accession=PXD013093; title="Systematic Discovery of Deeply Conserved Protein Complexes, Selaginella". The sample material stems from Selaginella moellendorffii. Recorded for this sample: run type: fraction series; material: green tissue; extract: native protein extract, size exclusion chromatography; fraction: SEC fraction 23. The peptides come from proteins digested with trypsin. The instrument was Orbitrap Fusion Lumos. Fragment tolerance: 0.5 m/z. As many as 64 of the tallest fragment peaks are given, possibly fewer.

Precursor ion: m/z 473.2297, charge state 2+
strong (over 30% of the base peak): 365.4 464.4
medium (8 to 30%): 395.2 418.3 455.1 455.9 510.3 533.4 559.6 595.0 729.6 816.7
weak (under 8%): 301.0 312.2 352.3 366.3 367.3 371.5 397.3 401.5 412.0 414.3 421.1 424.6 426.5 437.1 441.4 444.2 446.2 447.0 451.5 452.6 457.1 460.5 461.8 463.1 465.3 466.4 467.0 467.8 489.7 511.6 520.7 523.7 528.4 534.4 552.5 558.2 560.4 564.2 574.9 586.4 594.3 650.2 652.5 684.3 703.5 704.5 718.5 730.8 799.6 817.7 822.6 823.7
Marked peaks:
418.3  y4
533.4  y5
729.6  y7
365.4  y7^2
816.7  y8
528.4  b5
395.2  b4-H2O
510.3  b5-H2O
822.6  b8-H2O
464.4  p-H2O^2
534.4  y5 M+1
730.8  y7 M+1
817.7  y8 M+1
823.7  b8-H2O M+1
Best match: ESPVDKPSS [95%]
Chemical formula: C39H64N10O17 | Precursor error: -0.3 ppm | Explained intensity: 57% | Bonds covered: 4 of 8 | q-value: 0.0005 | Observed mass: 944.445 Da